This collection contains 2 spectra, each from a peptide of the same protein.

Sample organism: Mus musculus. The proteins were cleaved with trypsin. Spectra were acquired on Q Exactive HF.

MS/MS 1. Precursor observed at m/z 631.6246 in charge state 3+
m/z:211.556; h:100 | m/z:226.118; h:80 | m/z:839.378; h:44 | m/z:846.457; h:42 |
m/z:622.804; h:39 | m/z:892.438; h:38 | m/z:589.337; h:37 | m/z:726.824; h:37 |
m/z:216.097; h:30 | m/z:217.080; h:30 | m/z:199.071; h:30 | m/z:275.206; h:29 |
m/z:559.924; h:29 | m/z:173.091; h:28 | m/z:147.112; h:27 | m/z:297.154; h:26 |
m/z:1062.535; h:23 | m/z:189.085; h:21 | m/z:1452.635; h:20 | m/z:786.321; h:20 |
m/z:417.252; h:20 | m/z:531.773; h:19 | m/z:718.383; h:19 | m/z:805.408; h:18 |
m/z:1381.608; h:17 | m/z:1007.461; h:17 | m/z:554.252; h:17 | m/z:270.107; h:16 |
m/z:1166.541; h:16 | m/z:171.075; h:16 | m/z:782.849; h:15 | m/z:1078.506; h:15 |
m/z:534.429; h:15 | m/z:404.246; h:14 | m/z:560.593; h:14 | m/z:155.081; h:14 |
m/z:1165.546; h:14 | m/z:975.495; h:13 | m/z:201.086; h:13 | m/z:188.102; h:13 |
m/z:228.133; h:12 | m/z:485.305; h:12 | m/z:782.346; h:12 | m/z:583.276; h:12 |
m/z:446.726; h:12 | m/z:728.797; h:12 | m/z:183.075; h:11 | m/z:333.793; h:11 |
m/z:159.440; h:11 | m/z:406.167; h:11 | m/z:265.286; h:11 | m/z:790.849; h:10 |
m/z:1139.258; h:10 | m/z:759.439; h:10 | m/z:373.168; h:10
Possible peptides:
  TNPQASESADSSETANRK 0.99
Peak annotations:
m/z:211.556; h:100; id:? | m/z:226.118; h:80; id:? | m/z:839.378; h:44; id:y16++ | m/z:846.457; h:42; id:? |
m/z:622.804; h:39; id:? | m/z:892.438; h:38; id:y8 | m/z:589.337; h:37; id:y5 | m/z:726.824; h:37; id:y14++ |
m/z:216.097; h:30; id:b2 | m/z:217.080; h:30; id:? | m/z:199.071; h:30; id:b2-NH3 | m/z:275.206; h:29; id:? |
m/z:559.924; h:29; id:y16+++ | m/z:173.091; h:28; id:? | m/z:147.112; h:27; id:y1 | m/z:297.154; h:26; id:int(PQA) |
m/z:1062.535; h:23; id:? | m/z:189.085; h:21; id:? | m/z:1452.635; h:20; id:y14 | m/z:786.321; h:20; id:? |
m/z:417.252; h:20; id:y3 | m/z:531.773; h:19; id:? | m/z:718.383; h:19; id:y6 | m/z:805.408; h:18; id:y7 |
m/z:1381.608; h:17; id:y13 | m/z:1007.461; h:17; id:y9 | m/z:554.252; h:17; id:? | m/z:270.107; h:16; id:? |
m/z:1166.541; h:16; id:y11 isotope | m/z:171.075; h:16; id:? | m/z:782.849; h:15; id:y15-NH3++ isotope | m/z:1078.506; h:15; id:y10 |
m/z:534.429; h:15; id:? | m/z:404.246; h:14; id:? | m/z:560.593; h:14; id:? | m/z:155.081; h:14; id:? |
m/z:1165.546; h:14; id:y11 | m/z:975.495; h:13; id:? | m/z:201.086; h:13; id:? | m/z:188.102; h:13; id:a2 |
m/z:228.133; h:12; id:? | m/z:485.305; h:12; id:? | m/z:782.346; h:12; id:y15-NH3++ | m/z:583.276; h:12; id:y11++ |
m/z:446.726; h:12; id:y8++ | m/z:728.797; h:12; id:? | m/z:183.075; h:11; id:? | m/z:333.793; h:11; id:? |
m/z:159.440; h:11; id:? | m/z:406.167; h:11; id:? | m/z:265.286; h:11; id:? | m/z:790.849; h:10; id:y15++ |
m/z:1139.258; h:10; id:? | m/z:759.439; h:10; id:? | m/z:373.168; h:10; id:?

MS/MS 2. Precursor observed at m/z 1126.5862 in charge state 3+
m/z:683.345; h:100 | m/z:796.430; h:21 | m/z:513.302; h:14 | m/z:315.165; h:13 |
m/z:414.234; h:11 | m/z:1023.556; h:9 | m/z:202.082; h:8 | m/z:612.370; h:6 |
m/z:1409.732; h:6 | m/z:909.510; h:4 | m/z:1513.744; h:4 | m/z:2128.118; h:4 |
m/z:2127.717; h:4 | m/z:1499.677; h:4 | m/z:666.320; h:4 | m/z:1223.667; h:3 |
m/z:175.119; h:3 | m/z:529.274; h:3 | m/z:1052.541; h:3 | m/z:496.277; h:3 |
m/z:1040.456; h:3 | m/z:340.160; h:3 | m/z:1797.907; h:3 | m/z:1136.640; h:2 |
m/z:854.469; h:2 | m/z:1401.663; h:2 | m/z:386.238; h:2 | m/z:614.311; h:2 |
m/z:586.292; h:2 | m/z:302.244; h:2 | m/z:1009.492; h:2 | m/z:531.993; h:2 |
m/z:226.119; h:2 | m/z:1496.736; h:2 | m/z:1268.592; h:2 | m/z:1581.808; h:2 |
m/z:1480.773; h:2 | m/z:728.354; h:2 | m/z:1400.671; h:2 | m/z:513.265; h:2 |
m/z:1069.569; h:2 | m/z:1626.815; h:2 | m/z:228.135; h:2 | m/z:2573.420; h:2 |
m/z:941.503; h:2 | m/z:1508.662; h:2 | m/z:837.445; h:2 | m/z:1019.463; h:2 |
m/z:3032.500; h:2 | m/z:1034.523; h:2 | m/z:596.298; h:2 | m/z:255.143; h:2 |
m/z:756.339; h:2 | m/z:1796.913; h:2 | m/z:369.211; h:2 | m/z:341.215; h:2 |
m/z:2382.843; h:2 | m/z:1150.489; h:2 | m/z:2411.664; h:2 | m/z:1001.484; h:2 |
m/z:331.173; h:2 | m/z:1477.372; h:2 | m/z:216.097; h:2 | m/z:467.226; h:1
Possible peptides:
  SNIVVVNQSQPQSTVTNTAGESLNIIPGPQER 0.99
Peak annotations:
m/z:683.345; h:100; id:y6 | m/z:796.430; h:21; id:y7 | m/z:513.302; h:14; id:b5 | m/z:315.165; h:13; id:b3 |
m/z:414.234; h:11; id:b4 | m/z:1023.556; h:9; id:y9 | m/z:202.082; h:8; id:b2 | m/z:612.370; h:6; id:b6 |
m/z:1409.732; h:6; id:y13 | m/z:909.510; h:4; id:y8 | m/z:1513.744; h:4; id:? | m/z:2128.118; h:4; id:? |
m/z:2127.717; h:4; id:? | m/z:1499.677; h:4; id:? | m/z:666.320; h:4; id:y6-NH3 | m/z:1223.667; h:3; id:y11 |
m/z:175.119; h:3; id:y1 | m/z:529.274; h:3; id:y4 | m/z:1052.541; h:3; id:b10-NH3 | m/z:496.277; h:3; id:b5-NH3 |
m/z:1040.456; h:3; id:? | m/z:340.160; h:3; id:? | m/z:1797.907; h:3; id:b17 isotope | m/z:1136.640; h:2; id:y10 |
m/z:854.469; h:2; id:b8 | m/z:1401.663; h:2; id:? | m/z:386.238; h:2; id:a4 | m/z:614.311; h:2; id:int(PQSTVT) |
m/z:586.292; h:2; id:y5 | m/z:302.244; h:2; id:? | m/z:1009.492; h:2; id:? | m/z:531.993; h:2; id:? |
m/z:226.119; h:2; id:int(QP) | m/z:1496.736; h:2; id:? | m/z:1268.592; h:2; id:? | m/z:1581.808; h:2; id:b15 |
m/z:1480.773; h:2; id:y14 | m/z:728.354; h:2; id:? | m/z:1400.671; h:2; id:? | m/z:513.265; h:2; id:int(PQSTV) |
m/z:1069.569; h:2; id:b10 | m/z:1626.815; h:2; id:? | m/z:228.135; h:2; id:int(NI) | m/z:2573.420; h:2; id:? |
m/z:941.503; h:2; id:b9 | m/z:1508.662; h:2; id:? | m/z:837.445; h:2; id:b8-NH3 | m/z:1019.463; h:2; id:? |
m/z:3032.500; h:2; id:? | m/z:1034.523; h:2; id:? | m/z:596.298; h:2; id:? | m/z:255.143; h:2; id:? |
m/z:756.339; h:2; id:? | m/z:1796.913; h:2; id:b17 | m/z:369.211; h:2; id:? | m/z:341.215; h:2; id:int(LNI) |
m/z:2382.843; h:2; id:? | m/z:1150.489; h:2; id:? | m/z:2411.664; h:2; id:? | m/z:1001.484; h:2; id:? |
m/z:331.173; h:2; id:? | m/z:1477.372; h:2; id:? | m/z:216.097; h:2; id:int(QS) | m/z:467.226; h:1; id:?

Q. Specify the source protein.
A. Protein NPAT (Npat, Q8BMA5).

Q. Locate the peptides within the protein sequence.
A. SNIVVVNQSQPQSTVTNTAGESLNIIPGPQER (170-201), TNPQASESADSSETANRK (560-577).

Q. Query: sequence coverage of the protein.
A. 4% of the sequence (50 out of 1420 residues).